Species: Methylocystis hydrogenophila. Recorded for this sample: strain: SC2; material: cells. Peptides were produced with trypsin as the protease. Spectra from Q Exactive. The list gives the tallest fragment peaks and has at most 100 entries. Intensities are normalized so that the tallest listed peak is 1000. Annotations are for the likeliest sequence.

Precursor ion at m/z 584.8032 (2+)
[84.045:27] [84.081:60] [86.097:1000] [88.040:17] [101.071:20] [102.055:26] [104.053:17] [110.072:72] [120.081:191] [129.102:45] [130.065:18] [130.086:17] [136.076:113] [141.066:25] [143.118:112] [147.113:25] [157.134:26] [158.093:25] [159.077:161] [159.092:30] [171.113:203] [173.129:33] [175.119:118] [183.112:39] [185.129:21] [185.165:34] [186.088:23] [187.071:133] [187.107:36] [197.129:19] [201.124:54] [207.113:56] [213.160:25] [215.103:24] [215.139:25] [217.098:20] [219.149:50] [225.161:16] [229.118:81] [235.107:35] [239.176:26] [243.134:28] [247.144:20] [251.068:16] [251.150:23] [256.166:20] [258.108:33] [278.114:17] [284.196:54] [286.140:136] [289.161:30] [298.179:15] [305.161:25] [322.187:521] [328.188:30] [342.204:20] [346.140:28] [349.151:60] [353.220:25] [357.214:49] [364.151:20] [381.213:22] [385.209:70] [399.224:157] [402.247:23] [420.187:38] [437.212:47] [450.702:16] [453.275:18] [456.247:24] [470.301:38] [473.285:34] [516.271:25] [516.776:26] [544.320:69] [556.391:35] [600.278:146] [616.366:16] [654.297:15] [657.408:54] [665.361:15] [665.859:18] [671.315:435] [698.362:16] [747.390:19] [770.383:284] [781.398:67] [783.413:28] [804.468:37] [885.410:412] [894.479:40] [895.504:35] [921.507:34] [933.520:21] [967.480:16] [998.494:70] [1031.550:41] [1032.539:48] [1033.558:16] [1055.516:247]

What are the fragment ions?
mz,ion
175.119,y1
322.187,y2
437.212,y3
600.278,y4
671.315,y5
770.383,y6
885.410,y7
998.494,y8
1055.516,y9
171.113,b2
284.196,b3
399.224,b4
158.093,y1-NH3
305.161,y2-NH3
420.187,y3-NH3
381.213,b4-H2O
143.118,a2
187.107,int DV-CO
201.124,int LD-CO
207.113,int AY-CO
215.103,int DV
229.118,int LD
235.107,int AY
286.140,int GLD
328.188,int LDV
385.209,int GLDV
86.097,imm. L/I
88.040,imm. D
120.081,imm. F
136.076,imm. Y

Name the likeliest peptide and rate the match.
LGLDVAYDFR 99%

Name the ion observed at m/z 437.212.
m/z 437.212 is labelled y3, which refers to the last 3 residues (DFR), charge 1+.

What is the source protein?
Anhydro-N-acetylmuramic acid kinase (anmK, A0ABX6EDS7, Methylocystis rosea), residues 130 to 139.